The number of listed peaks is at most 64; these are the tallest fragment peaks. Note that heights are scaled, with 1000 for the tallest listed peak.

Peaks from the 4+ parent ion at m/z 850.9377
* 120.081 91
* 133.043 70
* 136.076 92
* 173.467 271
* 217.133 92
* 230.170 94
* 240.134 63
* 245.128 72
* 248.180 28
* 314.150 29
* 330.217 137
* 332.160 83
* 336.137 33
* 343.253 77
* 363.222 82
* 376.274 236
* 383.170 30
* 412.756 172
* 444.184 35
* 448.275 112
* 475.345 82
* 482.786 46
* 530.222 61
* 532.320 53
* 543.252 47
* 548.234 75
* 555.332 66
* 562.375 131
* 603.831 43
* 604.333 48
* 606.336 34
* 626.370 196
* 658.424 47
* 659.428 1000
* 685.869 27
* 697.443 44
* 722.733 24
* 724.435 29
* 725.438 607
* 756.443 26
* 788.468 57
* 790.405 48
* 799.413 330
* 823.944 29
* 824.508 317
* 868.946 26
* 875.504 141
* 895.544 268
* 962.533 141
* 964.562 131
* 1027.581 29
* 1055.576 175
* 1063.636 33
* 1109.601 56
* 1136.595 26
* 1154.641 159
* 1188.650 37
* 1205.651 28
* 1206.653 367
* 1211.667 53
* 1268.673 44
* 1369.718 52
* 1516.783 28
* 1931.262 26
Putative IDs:
1) (tmt)-LPDAVVAC(cam)VGGGSNAVGMFYPFSSEPSVK(tmt) (almost certain)
PTMs: a TMT 6/10/11-plex tag on the N-terminus, carbamidomethylation on C8 and a TMT 6/10/11-plex tag on K29
Explained intensity: 74%
Bonds covered: 21 of 28
Stretches of unproven order: P2-D3, G12-M18
Labelled peaks: F immonium = 120.081, C(cam) immonium = 133.043, Y immonium = 136.076, int PF-CO = 217.133, whole tag = 230.170, int PF = 245.128, int PFS-H2O = 314.150, y(4)++ = 330.217, int PFS = 332.160, int GMF = 336.137, b(1) = 343.253, y(1) = 376.274, y(2) = 475.345, int PFSSE = 548.234, b(3) = 555.332, y(3) = 562.375, y(9)++ = 603.831, y(9)++ isotope = 604.333, b(4) = 626.370, y(4) = 659.428, a(5) = 697.443, b(5) = 725.438, y(5) = 788.468, b(6) = 824.508, y(6) = 875.504, b(7) = 895.544, y(7) = 962.533, a(8) = 1027.581, b(8) = 1055.576, y(8) = 1109.601, b(9) = 1154.641, y(9)-H2O = 1188.650, y(9) = 1206.653, b(10) = 1211.667, b(11) = 1268.673, y(10) = 1369.718, y(11) = 1516.783

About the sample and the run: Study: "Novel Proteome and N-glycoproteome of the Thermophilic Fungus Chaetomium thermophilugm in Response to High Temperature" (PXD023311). Sample species: Thermochaetoides thermophila. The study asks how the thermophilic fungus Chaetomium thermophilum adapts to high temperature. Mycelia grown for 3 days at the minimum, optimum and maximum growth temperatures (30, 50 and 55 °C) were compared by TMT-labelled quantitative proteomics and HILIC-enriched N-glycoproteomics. Conditions of this sample: strain: CGMCC 3.17990; material: mycelium; medium: CCM medium; time: 3 days growth; temperature: 30, 50 and 55 °C mixed in one TMT set; fraction: 18. The protease here was trypsin. Instrument: Q Exactive Plus, HCD.